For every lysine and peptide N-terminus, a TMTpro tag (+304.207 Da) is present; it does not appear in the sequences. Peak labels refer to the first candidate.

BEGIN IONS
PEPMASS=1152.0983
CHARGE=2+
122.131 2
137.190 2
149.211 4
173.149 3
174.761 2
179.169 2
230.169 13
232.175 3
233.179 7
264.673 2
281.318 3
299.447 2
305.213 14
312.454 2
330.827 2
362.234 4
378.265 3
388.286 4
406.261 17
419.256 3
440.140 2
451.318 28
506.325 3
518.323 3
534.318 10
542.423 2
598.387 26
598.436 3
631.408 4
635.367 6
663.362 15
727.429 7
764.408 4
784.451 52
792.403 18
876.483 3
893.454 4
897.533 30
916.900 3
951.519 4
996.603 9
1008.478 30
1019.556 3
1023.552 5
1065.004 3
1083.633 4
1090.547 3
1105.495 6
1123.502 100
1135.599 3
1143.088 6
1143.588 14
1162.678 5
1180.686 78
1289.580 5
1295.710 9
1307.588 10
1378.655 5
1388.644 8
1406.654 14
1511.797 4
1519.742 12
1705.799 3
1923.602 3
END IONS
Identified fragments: y_1 (451.318); y_2 (598.387); y_3 (727.429); y_4 (784.451); y_5 (897.533); y_6 (996.603); y_7 (1083.633); y_8 (1180.686); y_9 (1295.710); y_11 (1511.797); b_1 (406.261); b_2 (534.318); b_3 (663.362); b_4 (792.403); b_5 (893.454); b_6 (1008.478); b_7 (1123.502); b_9 (1307.588); b_10 (1406.654); b_11 (1519.742); b_13 (1705.799); y_8-H2O (1162.678); b_7-H2O (1105.495); b_9-H2O (1289.580); b_10-H2O (1388.644); a_1 (378.265); a_2 (506.325); a_3 (635.367); a_4 (764.408); a_10 (1378.655); p-H2O++ (1143.088); p-NH3++ (1143.588); intact tag (305.213)
Proposed peptide: TQEETDDPSVIGEFK
Confidence: very strong, 99%
Competing matches: none close
Calculated monoisotopic mass: 2302.1826 Da; Explained intensity: 84%; Bonds covered: 14 of 14; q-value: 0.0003; Neutral mass: 2302.182 Da; Residues the ladder does not order: none

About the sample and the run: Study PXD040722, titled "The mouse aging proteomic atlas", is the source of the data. Organism of origin: Mus musculus. Sample details: strain: C57BL/6J; genotype: wild type; mixed in run: ages 6, 15, 24 and 30 months. Digestion of the proteins employed trypsin. The instrument used was Orbitrap Fusion Lumos.